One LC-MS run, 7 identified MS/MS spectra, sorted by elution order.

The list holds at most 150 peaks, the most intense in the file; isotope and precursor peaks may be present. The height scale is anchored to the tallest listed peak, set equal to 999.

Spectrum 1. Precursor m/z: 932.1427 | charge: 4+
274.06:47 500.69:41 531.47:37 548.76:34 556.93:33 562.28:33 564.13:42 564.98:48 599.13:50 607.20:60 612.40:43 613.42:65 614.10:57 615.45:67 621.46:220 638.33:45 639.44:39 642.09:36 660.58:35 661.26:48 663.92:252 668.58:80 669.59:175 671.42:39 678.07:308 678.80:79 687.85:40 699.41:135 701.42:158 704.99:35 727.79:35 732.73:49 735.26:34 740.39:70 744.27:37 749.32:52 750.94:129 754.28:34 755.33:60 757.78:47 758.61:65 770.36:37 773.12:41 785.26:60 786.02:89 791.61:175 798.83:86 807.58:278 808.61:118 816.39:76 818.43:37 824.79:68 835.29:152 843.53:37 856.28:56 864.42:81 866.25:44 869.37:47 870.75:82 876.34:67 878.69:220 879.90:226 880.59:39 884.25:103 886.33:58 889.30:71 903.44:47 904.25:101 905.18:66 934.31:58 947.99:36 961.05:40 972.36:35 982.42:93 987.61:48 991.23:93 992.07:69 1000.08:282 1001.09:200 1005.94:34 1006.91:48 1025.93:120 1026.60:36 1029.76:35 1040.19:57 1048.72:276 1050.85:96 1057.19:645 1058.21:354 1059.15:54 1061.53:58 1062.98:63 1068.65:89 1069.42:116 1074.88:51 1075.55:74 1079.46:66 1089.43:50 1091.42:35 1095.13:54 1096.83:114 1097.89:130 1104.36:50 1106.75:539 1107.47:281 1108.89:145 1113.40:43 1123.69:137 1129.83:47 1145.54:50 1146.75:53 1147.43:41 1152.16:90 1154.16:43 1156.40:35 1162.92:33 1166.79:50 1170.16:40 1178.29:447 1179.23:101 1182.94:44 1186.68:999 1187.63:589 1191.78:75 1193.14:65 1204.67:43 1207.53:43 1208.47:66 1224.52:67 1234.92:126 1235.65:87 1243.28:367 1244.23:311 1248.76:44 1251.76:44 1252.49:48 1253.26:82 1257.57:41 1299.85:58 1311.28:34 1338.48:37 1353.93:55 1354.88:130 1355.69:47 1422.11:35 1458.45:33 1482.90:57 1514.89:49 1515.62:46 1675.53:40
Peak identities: y20++ = 1186.68, y18++ = 1057.19, y19++ = 1106.75, y21++ = 1243.28, b11++ = 678.07, y17++ = 1000.08, b13++ = 807.58, b10++ = 621.46, y15++ = 878.69, y20+++ = 791.61, y6 = 699.41, b8-H2O = 982.42, b14++ = 864.42, y9 = 1061.53, b6 = 770.36, b5 = 642.09, y5 = 562.28
Plausible peptides: {"NC(cam)ETHKDDQLIC(cam)VNENGGC(cam)EQYC(cam)SDHTGTKR": 0.99}
Molecular formula: C146H229N49O58S4
Calculated monoisotopic mass: 3724.5359 Da
Precursor error: +1.6 ppm
Explained intensity: 30%

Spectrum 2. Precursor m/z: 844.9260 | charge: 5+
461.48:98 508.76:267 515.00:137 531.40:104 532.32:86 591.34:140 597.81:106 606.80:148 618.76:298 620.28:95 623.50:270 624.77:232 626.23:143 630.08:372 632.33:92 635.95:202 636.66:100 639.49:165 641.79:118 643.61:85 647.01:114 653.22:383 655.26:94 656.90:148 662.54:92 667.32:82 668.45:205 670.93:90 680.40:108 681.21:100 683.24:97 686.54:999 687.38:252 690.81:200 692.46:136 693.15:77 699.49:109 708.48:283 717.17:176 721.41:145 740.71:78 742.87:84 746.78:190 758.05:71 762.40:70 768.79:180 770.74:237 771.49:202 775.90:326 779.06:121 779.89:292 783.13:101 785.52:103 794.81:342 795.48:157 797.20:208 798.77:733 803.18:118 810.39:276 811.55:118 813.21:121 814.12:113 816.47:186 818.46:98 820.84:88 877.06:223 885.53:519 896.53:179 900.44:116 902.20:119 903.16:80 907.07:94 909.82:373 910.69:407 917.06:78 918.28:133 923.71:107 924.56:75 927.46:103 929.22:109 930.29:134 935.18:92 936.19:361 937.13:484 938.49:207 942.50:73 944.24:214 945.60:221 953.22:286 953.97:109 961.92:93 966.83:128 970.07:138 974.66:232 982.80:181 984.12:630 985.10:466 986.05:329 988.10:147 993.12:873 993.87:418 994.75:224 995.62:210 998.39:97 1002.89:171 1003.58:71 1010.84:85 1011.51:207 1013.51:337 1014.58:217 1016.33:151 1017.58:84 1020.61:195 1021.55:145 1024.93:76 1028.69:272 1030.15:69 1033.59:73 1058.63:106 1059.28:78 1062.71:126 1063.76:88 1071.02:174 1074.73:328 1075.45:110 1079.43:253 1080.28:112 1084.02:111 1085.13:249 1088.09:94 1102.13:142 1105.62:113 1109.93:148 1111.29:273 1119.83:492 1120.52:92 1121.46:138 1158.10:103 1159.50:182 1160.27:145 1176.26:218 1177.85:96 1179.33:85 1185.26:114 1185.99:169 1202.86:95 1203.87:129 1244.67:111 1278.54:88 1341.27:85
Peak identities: y15++ = 993.12, y13++ = 885.53, y21+++ or b14++ = 909.82, b8 = 1013.51, y16++ = 1028.69, b8 iso1 = 1014.58, y5 = 668.45, y4 = 531.40, b10 = 1278.54, b22++ = 1341.27
Plausible peptides: {"TLDHDRC(cam)DQHTDC(cam)YSC(cam)TANTNDC(cam)HWC(cam)NDHC(cam)VPR": 0.90}
Molecular formula: C165H242N58O62S6
Calculated monoisotopic mass: 4219.5891 Da
Precursor error: +1.1 ppm
Explained intensity: 11%

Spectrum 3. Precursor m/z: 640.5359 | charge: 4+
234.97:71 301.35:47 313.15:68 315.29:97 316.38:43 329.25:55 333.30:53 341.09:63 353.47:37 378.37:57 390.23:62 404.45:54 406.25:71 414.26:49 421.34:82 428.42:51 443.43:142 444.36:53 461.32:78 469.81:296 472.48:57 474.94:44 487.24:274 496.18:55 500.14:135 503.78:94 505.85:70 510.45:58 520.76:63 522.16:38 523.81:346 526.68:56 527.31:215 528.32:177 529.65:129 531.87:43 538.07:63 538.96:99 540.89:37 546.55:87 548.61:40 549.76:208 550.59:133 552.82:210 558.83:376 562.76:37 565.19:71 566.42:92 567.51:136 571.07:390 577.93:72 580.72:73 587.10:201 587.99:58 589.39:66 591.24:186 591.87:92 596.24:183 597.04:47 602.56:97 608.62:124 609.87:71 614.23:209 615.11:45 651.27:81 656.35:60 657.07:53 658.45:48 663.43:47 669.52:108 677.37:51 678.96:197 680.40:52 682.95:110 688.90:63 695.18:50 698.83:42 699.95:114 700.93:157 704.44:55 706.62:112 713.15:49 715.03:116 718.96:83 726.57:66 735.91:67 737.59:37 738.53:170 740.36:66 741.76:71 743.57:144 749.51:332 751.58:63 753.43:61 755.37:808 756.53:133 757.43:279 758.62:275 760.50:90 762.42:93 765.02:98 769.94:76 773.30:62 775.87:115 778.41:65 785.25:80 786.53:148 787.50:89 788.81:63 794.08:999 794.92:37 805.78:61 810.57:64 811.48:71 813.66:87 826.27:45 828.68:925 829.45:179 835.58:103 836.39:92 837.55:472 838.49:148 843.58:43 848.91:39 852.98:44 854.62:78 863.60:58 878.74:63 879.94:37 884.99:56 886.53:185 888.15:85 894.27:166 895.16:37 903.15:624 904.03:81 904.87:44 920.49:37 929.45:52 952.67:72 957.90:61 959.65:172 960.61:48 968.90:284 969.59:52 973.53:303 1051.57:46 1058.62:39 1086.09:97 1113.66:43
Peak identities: b14++ = 794.08, b15-H2O++ = 828.68, y6 = 755.37, b16++ = 903.15, b15++ = 837.55, b15+++ = 558.83, b13-H2O++ = 749.51, y8 = 973.53, b17++ = 968.90, y7 = 886.53, y6 iso1 = 756.53, b12++ = 715.03, y3-H2O = 315.29, y4 = 461.32, y3 = 333.30
Plausible peptides: {"KELFYKADGESC(cam)SASMMYQEGK": 0.90}
Molecular formula: C109H167N27O38S3
Calculated monoisotopic mass: 2558.1127 Da
Precursor error: +0.7 ppm
Explained intensity: 32%

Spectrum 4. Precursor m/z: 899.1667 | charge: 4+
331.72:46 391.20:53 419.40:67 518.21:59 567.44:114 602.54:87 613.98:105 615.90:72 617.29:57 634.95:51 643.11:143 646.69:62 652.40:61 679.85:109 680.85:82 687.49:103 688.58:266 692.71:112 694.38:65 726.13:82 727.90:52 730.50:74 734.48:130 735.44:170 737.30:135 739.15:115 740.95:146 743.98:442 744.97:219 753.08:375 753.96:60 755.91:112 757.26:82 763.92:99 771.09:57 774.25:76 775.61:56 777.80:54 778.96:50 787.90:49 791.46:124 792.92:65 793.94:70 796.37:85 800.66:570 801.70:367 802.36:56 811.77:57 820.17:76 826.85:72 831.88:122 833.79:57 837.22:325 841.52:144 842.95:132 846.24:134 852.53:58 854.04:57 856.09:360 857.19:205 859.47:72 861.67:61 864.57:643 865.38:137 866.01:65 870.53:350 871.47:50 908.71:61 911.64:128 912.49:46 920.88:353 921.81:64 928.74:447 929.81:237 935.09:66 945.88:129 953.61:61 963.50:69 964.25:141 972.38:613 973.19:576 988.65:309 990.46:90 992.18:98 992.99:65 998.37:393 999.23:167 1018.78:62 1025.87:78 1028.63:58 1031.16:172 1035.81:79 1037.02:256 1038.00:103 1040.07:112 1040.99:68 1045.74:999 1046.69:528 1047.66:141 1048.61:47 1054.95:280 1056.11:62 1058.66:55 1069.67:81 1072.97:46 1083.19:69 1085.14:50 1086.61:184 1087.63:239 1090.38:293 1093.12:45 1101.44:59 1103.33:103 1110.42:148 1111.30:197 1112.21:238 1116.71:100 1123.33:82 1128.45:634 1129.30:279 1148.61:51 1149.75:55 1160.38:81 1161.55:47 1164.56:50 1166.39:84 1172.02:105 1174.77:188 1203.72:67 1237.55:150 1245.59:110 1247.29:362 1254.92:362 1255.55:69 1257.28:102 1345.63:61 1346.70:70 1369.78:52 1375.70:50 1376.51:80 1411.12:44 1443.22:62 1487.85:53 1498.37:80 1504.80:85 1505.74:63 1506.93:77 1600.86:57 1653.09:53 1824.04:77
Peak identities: y18++ = 1045.74, y15++ = 864.57, y17++ = 972.38, y14++ = 800.66, y16++ = 928.74, y25+++ or b16++ = 998.37, b12++ = 753.08, y21++ = 1254.92, b17++ = 1054.95, b11++ = 688.58, y20++ = 1174.77, b9 = 1086.61, y19++ or b28-H2O+++ = 1110.42, y7 = 841.52, b12 = 1504.80, b6 = 730.50, b12 iso1 = 1505.74, b11 = 1375.70
Plausible peptides: {"VLNC(cam)DKQEVC(cam)EEFSQQLNSNGC(cam)ITQQVHTK": 0.99}
Molecular formula: C147H237N45O54S3
Calculated monoisotopic mass: 3592.6345 Da
Precursor error: +0.9 ppm
Explained intensity: 27%

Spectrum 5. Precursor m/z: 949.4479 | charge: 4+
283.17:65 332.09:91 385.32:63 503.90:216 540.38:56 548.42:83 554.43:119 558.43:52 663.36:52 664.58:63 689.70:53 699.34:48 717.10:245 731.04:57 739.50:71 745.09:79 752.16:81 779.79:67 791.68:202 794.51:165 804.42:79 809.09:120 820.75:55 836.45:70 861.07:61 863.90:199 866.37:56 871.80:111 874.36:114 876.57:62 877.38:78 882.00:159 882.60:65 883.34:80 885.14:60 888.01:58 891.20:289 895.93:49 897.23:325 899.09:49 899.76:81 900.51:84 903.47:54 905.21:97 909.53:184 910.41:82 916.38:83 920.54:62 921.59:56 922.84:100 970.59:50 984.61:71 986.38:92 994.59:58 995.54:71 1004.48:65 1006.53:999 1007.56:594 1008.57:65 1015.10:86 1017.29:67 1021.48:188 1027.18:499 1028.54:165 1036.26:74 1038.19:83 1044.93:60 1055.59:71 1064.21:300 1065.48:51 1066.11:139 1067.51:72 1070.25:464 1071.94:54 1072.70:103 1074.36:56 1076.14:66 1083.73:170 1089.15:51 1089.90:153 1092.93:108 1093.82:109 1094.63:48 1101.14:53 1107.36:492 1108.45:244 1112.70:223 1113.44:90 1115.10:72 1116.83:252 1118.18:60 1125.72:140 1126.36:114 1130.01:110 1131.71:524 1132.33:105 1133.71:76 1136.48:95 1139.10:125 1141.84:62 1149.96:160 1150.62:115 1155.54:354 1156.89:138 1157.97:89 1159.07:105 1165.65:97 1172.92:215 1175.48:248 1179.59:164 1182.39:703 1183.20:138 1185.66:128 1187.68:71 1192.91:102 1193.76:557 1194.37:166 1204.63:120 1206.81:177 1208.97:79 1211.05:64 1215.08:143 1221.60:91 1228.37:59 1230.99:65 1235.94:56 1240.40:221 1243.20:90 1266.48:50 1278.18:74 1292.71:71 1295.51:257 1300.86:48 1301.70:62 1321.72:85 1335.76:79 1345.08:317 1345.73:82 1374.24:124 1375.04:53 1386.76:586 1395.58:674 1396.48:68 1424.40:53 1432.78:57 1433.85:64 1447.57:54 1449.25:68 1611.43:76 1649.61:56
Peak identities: y8 = 1006.53, b22++ = 1182.39, b26++ = 1395.58, y8 iso1 = 1007.56, y32+++ = 1193.76, y30+++ = 1131.71, y26+++ = 1027.18, y9 = 1107.36, y27+++ = 1070.25, y31+++ = 1155.54, b25++ = 1345.08, b24++ = 1295.51, b21++ = 1116.83, b8 = 717.10, y9 iso1 = 1108.45, y29+++ = 1112.70, y8++ = 503.90, b22-H2O++ = 1172.92, b24+++ = 863.90, y7 = 909.53, y6 = 794.51, y19++ = 1156.89, y9++ = 554.43, b3 = 332.09, b23-H2O++ = 1221.60, y4 = 548.42, y7 iso1 = 910.41, y5 = 663.36
Plausible peptides: {"SEDAGGAEGETPHMLLRPHVFMPEVTPDMDYLPR": 0.99}
Molecular formula: C165H252N44O53S3
Calculated monoisotopic mass: 3793.7539 Da
Precursor error: +2.3 ppm
Explained intensity: 43%

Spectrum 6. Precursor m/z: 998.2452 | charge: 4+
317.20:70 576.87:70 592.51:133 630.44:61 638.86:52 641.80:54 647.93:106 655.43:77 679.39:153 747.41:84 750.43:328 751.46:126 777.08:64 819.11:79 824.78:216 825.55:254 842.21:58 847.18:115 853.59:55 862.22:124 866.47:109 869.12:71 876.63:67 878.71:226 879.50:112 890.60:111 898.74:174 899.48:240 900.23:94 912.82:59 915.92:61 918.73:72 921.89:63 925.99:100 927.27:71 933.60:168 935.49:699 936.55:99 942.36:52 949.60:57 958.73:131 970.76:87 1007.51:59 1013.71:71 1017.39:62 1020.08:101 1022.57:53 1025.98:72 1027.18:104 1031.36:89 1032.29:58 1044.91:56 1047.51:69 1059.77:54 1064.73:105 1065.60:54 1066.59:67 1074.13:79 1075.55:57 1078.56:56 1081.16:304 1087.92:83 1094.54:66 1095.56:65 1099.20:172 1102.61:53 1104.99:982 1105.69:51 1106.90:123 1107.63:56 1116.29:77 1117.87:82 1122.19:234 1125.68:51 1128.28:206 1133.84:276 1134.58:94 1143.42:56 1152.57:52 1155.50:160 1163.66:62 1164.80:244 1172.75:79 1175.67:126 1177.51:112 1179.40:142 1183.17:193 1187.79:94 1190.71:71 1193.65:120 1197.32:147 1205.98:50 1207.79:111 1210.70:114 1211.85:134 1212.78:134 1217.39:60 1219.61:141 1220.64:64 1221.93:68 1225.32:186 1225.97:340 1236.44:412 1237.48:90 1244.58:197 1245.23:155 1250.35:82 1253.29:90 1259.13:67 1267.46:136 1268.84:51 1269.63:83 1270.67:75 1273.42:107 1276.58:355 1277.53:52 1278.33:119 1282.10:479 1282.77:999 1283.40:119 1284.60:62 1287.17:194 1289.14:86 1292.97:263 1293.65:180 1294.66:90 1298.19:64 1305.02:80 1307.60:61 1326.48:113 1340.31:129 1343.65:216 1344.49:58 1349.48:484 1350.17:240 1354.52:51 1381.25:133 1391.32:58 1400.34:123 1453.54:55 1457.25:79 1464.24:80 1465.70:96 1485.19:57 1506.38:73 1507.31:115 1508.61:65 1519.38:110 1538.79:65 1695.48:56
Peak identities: b30+++ = 1104.99, y9 = 935.49, b24++ = 1349.48, b35+++ = 1282.10, b22++ = 1236.44, y7 = 750.43, b29+++ = 1081.16, b31+++ = 1133.84, b23++ = 1292.97, y12 = 1293.65, y6 = 679.39, y5 = 592.51, b24-H2O++ = 1340.31, y7 iso1 = 751.46, y10 = 1064.73, y18++ = 1027.18, y9 iso1 = 936.55, y12 iso1 = 1294.66, b19++ = 1025.98, y3 = 317.20, y10-NH3 = 1047.51, b20++ = 1107.63, y10 iso1 = 1065.60
Plausible peptides: {"AASGTTGTYQEWKDKAQNLYQELLTQEGQASFQGLK": 0.99}
Molecular formula: C175H269N47O60
Calculated monoisotopic mass: 3988.9443 Da
Precursor error: +1.9 ppm
Explained intensity: 29%

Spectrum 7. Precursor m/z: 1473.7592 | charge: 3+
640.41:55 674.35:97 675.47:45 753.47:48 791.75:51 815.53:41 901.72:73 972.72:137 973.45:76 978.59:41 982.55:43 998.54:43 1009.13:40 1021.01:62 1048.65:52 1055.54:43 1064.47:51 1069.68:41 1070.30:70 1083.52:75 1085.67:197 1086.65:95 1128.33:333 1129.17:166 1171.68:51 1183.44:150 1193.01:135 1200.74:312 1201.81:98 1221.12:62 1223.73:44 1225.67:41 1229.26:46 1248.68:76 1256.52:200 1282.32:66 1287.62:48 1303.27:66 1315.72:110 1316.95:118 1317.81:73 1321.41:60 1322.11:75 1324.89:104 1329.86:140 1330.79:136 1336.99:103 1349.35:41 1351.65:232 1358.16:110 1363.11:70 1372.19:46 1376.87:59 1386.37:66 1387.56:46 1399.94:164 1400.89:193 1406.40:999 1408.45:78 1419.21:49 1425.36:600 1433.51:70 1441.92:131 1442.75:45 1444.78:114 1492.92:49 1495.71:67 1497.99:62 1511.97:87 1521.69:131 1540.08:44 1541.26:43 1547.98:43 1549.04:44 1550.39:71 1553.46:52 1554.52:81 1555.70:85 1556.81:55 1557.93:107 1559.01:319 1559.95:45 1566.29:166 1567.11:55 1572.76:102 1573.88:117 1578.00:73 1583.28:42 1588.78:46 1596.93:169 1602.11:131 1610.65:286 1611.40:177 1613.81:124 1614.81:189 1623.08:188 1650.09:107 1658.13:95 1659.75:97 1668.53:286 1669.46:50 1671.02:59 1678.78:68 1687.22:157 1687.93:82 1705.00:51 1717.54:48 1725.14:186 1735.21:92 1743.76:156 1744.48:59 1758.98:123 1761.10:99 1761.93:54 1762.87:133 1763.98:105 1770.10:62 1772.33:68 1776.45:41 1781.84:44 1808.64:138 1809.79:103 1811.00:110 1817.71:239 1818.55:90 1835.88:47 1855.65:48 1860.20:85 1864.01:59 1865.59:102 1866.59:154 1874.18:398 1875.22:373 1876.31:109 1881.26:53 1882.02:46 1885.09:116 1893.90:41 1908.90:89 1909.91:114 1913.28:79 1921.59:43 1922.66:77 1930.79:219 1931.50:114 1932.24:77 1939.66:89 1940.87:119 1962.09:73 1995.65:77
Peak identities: b38+++ = 1425.36, y20++ = 1128.33, y10 = 1200.74, b29++ = 1610.65, y23++ = 1256.52, y9 = 1085.67, y30++ = 1687.22, b15-H2O or y31++ = 1743.76, y24++ = 1329.86, y8 = 972.72, y13 iso1 = 1573.88, b16 iso1 = 1909.91, y12 = 1444.78, y11 = 1315.72, y13 = 1572.76, y10 iso1 = 1201.81, y5 = 674.35, y9 iso1 = 1086.65, b16 = 1908.90, y13-NH3 = 1555.70, y13-NH3 iso1 = 1556.81, y5 iso1 = 675.47
Plausible peptides: {"GFPIKEDFLEQSEQLFGAKPVSLTGKQEDDLANINQWVK": 0.90}
Molecular formula: C200H308N50O63
Calculated monoisotopic mass: 4418.2434 Da
Precursor error: +2.8 ppm
Explained intensity: 22%

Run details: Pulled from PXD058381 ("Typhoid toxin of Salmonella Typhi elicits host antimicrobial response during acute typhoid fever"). The sample comes from Homo sapiens. Conditions of this sample: material: blood plasma, immunodepleted of 14 abundant proteins. The peptides come from proteins digested with trypsin. Mass spectrometer: LTQ Orbitrap Elite. Fragmentation method: CID. Fragment masses are of low resolution, good to about 0.5 m/z.